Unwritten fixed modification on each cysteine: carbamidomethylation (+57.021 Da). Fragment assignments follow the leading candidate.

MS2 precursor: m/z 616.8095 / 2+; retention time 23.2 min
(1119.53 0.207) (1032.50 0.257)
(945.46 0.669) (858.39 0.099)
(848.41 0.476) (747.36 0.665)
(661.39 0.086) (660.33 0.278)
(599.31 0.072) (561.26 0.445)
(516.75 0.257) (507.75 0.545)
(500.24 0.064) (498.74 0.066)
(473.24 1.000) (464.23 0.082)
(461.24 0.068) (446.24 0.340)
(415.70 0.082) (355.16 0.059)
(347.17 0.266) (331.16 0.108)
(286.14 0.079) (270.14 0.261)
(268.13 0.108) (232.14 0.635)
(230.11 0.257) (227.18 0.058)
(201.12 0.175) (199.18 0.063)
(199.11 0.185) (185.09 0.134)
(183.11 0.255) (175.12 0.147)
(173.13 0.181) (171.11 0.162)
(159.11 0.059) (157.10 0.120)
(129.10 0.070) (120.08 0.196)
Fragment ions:
175.12  y1 +R
232.14  y2 +G
347.17  y3 +D
446.24  y4 +V
561.26  y5 +D
660.33  y6 +V
747.36  y7 +S
848.41  y8 +T
945.46  y9 +P
473.24  y9++
1032.50  y10 +S
516.75  y10++
1119.53  y11 +S
201.12  b2 +LS
415.70  y8-H2O++
464.23  y9-H2O++
507.75  y10-H2O++
183.11  b2-H2O
270.14  b3-H2O
173.13  a2
157.10  internal SP-CO
171.11  internal PT-CO
185.09  internal SP
199.11  internal PT
268.13  internal SPT-H2O
286.14  internal SPT
500.24  internal PTSVD
First choice: LSSPTSVDVDGR, 99%
Modified residues: none
Calculated mass: 1231.6044 Da
Mass error: +0.0 ppm
Matched intensity: 87%
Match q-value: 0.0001
Protein: Dihydrolipoyl dehydrogenase (lpdA, D6AXU6)
Protein positions: 120-131
Taxon: Streptomyces albidoflavus
Neutral mass: 1231.604 Da

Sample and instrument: Proteins were digested with trypsin. The spectra come from Orbitrap Exploris 480, and fragmentation was by HCD.